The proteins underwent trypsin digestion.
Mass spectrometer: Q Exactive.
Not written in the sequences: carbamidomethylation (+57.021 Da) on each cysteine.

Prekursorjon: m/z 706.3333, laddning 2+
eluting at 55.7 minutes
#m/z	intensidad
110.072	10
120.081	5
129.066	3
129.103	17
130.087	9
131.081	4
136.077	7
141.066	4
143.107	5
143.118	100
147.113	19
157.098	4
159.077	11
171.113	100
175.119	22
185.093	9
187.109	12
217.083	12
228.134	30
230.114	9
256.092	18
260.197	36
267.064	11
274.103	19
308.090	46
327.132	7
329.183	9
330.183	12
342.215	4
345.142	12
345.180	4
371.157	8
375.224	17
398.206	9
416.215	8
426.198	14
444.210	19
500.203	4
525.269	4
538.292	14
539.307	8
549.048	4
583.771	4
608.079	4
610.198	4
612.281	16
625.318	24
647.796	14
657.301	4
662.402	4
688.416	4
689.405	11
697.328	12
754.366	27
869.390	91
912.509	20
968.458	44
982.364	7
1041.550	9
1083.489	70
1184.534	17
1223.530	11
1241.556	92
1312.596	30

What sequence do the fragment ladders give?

The precursor ion at m/z 706.3333 carries charge 2+, so its neutral mass is 1410.652 Da.

Starting from water plus a proton (19.018), the y series reads from the C-terminus:
y1 147.113: +128.095 = K
y2 260.197: +113.084 = L/I
y3 375.224: +115.027 = D
y4 538.292: +163.068 = Y
y5 625.318: +87.026 = S
y6 754.366: +129.048 = E
y7 869.390: +115.024 = D
y8 968.458: +99.068 = V
y9 1083.489: +115.031 = D
y10 1184.534: +101.045 = T
y11 1241.556: +57.022 = G
y12 1312.596: +71.040 = A
Gap between the last y ion and the whole peptide (MH+): 99.06 = V

The b series is read from the N-terminus and starts from a proton (1.007):
b2 171.113: +170.106 = a gap that could be A + V, or G + L/I
b3 228.134: +57.021 = G
b4 329.183: +101.049 = T
b5 444.210: +115.027 = D

This spectrum was matched to VAGTDVDESYDLK, which has a computed mass of 1410.651 Da. The steps do not tell L from I, so the letters chosen there are not shown by the ladders.

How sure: confident, 99%
Interpreted peaks:
  143.12 a2
  171.11 b2
  1241.56 y11
  869.39 y7
  1083.49 y9
  968.46 y8
  260.20 y2
  228.13 b3
  1312.60 y12
  754.37 y6
  625.32 y5
  147.11 y1
  274.10 int GTD
  444.21 b5
  256.09 int GTD-H2O
  375.22 y3
  129.10 y1-H2O
  1184.53 y10
  612.28 y11-H2O 2+
  647.80 y12-H2O 2+
  538.29 y4
  426.20 b5-H2O
  217.08 int TD
  697.33 parent-H2O 2+
  345.14 int AGTD
  159.08 int GT
  1223.53 y11-H2O
  230.11 int AGT
  130.09 y1-NH3
  329.18 b4
  416.22 a5
  136.08 imm. Y
  583.77 y10-H2O 2+
  131.08 int GT-CO
  525.27 b6-H2O
  141.07 int GT-H2O
  129.07 int AG